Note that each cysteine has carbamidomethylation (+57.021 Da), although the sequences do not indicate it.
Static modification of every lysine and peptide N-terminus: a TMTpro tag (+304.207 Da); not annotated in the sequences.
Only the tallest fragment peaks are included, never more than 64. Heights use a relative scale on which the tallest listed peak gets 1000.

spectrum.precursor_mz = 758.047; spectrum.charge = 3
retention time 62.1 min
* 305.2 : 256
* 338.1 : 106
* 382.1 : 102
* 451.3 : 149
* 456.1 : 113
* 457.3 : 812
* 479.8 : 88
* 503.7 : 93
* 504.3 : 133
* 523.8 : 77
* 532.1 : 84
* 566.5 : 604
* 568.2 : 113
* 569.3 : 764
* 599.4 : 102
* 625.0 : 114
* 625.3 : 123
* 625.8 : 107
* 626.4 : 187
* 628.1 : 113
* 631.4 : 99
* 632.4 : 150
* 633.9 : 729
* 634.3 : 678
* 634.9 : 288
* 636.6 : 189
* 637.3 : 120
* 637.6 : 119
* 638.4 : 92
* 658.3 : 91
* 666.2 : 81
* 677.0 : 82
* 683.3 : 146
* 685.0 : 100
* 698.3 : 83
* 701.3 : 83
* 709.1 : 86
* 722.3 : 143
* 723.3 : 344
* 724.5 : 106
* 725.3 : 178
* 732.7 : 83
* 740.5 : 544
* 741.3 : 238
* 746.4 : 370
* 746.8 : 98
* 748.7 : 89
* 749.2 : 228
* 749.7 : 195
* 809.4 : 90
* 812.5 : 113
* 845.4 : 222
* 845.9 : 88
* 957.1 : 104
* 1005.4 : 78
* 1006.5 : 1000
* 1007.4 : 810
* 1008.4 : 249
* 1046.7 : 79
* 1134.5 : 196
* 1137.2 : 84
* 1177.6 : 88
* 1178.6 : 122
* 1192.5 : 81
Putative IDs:
#1 IGGVDMEPGDGESSADK, confident
Calculated monoisotopic mass: 2271.1186 Da; Intensity explained: 37%; Bond coverage: 8 of 16; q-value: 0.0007; Protein: Nucleoside ABC transporter, periplasmic nucleoside-binding protein (KY5_5017, A0A291QF21); Location: 83-99; Precursor neutral mass: 2271.119 Da; Residues the ladder does not order: I1-G3, P8-S14
Fragment matches: 1006.5: b7, 457.3: b2-H2O, 1007.4: b7+i, 633.9: y10^2, 566.5: y2, 746.4: b5, 451.3: y1, 504.3: a3, 637.3: y3, 631.4: b4, 532.1: b3, 698.3: y11^2

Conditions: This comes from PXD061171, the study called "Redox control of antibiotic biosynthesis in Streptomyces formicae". organism=Streptomyces formicae. Recorded for this sample: material: whole-cell biomass; medium: SFM agar; time: 5 days growth. The proteins had been digested by trypsin. For these measurements the instrument was Orbitrap Eclipse and fragmentation was done by CID. The fragment scans are low resolution (about ±0.5 m/z).